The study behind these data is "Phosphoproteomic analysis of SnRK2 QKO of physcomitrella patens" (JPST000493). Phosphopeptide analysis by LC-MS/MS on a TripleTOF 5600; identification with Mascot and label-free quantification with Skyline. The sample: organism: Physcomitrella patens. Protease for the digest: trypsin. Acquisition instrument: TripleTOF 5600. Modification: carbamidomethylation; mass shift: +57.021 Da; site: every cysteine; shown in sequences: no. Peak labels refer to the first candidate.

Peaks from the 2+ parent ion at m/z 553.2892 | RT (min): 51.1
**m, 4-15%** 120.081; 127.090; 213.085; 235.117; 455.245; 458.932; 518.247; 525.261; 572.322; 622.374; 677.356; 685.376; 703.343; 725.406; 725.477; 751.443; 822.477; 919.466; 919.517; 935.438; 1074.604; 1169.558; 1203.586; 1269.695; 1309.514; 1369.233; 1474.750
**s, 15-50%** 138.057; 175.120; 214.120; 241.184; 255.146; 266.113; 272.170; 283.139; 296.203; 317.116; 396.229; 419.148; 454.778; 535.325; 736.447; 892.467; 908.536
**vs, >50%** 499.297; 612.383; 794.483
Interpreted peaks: 175.120 y(1), 214.120 b(2), 255.146 y(2)-17, 272.170 y(2), 283.139 b(3)-98, 396.229 b(4)-98, 454.778 y(8)-98^2, 499.297 y(4), 612.383 y(5), 725.477 y(6), 736.447 b(7)-98, 794.483 y(7)-98, 892.467 y(7), 908.536 y(8)-98
What it could be:
* VNS(ph)ILNLPR [toss-up, 45%]
* VNS(ph)LLNLPR [toss-up, 45%]
Leucine and isoleucine cannot be told apart here.
Measured neutral mass: 1104.564 Da